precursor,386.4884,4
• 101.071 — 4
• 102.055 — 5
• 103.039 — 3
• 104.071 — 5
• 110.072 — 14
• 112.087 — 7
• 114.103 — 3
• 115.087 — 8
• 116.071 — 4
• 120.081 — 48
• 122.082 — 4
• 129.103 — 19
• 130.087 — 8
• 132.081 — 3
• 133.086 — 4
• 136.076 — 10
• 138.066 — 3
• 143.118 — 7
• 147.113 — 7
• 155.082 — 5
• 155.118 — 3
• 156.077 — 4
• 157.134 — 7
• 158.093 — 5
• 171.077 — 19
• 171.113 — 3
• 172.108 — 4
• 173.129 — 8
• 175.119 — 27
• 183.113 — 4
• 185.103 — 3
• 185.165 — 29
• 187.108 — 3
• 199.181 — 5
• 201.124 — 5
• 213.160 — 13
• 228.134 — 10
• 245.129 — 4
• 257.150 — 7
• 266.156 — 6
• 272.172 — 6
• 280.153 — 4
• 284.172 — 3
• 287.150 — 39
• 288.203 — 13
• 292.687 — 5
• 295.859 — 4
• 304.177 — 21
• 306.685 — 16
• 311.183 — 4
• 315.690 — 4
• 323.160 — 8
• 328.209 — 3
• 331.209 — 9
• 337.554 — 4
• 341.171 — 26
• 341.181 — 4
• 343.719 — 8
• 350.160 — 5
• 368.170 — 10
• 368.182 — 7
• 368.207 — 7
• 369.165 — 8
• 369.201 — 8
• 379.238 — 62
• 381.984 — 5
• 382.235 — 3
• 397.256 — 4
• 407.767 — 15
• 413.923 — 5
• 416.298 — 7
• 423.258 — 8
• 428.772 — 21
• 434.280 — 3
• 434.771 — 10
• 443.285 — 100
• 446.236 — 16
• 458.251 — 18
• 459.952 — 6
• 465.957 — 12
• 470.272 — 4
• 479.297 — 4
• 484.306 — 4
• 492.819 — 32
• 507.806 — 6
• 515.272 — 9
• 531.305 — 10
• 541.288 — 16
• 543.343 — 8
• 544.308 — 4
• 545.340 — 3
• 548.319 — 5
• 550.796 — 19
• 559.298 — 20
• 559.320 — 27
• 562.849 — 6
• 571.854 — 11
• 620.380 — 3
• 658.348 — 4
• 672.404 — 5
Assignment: FRPGTVALREIRK (near certain)
Chemical formula: C69H119N23O17 | Precursor error: +5.9 ppm | Matched intensity: 43% | Neutral mass: 1541.924 Da
Ion assignments: [(102.055, "imm. E"), (112.087, "imm. R-NH3"), (120.081, "imm. F"), (129.103, "y1-H2O"), (130.087, "y1-NH3"), (147.113, "y1"), (280.153, "b5^2"), (287.150, "b2-NH3"), (295.859, "y7^3"), (304.177, "b2"), (311.183, "RPG internal"), (381.984, "precursor-H2O^4"), (382.235, "precursor-H2O^4 13C"), (407.767, "y6^2"), (413.923, "y11^3"), (416.298, "y3"), (434.280, "y7-H2O^2"), (434.771, "y7-NH3^2"), (443.285, "y7^2"), (458.251, "b4"), (465.957, "y12^3"), (470.272, "ALRE internal"), (484.306, "y8-NH3^2"), (492.819, "y8^2"), (531.305, "a5"), (541.288, "b5-H2O"), (543.343, "y9^2"), (545.340, "y4"), (559.298, "b5"), (562.849, "y10-H2O^2"), (571.854, "y10^2"), (620.380, "y11^2")]

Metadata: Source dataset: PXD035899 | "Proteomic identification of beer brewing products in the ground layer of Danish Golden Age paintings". Sample details: material: painting ground layer (canvas). The peptides come from proteins digested with trypsin. Instrument: Q Exactive HF (fragmentation by HCD).